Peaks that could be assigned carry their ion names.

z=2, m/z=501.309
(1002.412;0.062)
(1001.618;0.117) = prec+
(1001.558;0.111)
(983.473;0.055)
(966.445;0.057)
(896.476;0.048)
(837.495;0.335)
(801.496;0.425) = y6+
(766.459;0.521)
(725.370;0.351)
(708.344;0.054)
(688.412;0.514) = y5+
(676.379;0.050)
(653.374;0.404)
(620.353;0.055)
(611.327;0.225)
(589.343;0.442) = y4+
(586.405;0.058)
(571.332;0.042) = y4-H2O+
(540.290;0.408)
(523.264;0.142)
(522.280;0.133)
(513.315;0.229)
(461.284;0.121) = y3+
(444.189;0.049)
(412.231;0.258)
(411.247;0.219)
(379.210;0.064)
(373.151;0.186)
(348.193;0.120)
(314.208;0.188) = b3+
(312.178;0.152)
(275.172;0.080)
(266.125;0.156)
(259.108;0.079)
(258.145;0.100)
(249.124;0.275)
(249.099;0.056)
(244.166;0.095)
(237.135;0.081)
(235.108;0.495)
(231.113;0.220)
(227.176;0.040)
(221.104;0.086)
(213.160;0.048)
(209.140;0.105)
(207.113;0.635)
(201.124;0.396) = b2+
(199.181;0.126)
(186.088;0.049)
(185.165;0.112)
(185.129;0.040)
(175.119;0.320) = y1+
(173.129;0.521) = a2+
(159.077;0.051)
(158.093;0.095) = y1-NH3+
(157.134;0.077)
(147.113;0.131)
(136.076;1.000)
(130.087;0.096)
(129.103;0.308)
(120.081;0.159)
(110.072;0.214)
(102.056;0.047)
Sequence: SLLVQTK[Carbamidomethyl]R, probability 0.75; alternatively other, probability 0.25
Precursor neutral mass: 1000.603 Da

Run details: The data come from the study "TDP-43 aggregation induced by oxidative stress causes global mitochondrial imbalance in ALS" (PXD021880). Species: Mus musculus. Proteins were proteolysed with trypsin. Measurements were performed with Q Exactive HF as the instrument. These are deconvoluted peaks, so an ion of higher charge, the precursor included, can appear at its 1+ m/z.